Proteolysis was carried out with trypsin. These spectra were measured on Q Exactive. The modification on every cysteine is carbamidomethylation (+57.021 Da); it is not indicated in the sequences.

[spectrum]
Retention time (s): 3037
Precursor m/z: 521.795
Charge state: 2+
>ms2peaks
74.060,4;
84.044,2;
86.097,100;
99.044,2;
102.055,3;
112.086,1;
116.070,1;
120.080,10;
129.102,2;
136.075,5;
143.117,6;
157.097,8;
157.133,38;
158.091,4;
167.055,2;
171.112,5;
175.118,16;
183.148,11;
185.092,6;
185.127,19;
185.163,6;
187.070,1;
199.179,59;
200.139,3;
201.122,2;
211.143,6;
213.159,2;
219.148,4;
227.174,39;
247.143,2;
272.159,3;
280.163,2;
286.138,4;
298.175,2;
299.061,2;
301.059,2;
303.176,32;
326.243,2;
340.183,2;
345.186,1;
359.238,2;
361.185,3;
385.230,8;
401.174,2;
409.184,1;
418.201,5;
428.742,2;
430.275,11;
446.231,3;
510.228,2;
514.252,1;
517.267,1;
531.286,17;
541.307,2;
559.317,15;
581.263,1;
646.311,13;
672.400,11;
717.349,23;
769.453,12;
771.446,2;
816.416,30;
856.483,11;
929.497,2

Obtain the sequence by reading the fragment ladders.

The precursor, m/z 521.795 with charge state 2+, has neutral mass 1041.575 Da.

y ions read from the C-terminal end; the starting point is water plus a proton (19.018):
y1 175.118: +156.100 = R
y? 303.176: +128.058 = a gap consistent with Q, or A + G
y? 418.201: +115.025 = D
y? 531.286: +113.085 = L/I
y? 646.311: +115.025 = D
y? 717.349: +71.038 = A
y? 816.416: +99.067 = V
y? 929.497: +113.081 = L/I
What remains between the final y ion and the whole peptide (MH+)? 113.09 = L/I

b ions: N-terminus first, starting mass one proton (1.007):
b2 227.174: +226.167 = maybe L/I + L/I
b3 326.243: +99.069 = V

The steps fix LLVADLD<128.058>R, where a mass stands for residues that they leave open. I and L are not distinguished.

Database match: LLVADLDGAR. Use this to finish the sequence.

The gap of 128.058 is GA, calculated 128.059.
Total: 1041.582 Da calculated, 1041.575 Da from the precursor.

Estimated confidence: secure
Fragment ions: 86.097 immonium L/I, 112.086 immonium R-NH3, 143.117 int VA-CO, 158.091 y1-NH3, 171.112 int VA, 175.118 y1, 185.163 int LV-CO, 187.070 int AD, 199.179 a2, 213.159 int LV, 227.174 b2, 286.138 int VAD, 303.176 y3, 326.243 b3, 401.174 y4-NH3, 418.201 y4, 531.286 y5, 646.311 y6, 717.349 y7, 816.416 y8, 929.497 y9
Likely co-fragmented peptide: AISPLEAAIR (2+), giving 185.127 b2, 272.159 b3, 359.238 y3, 430.275 y4, 559.317 y5, 672.400 y6, 769.453 y7, 856.483 y8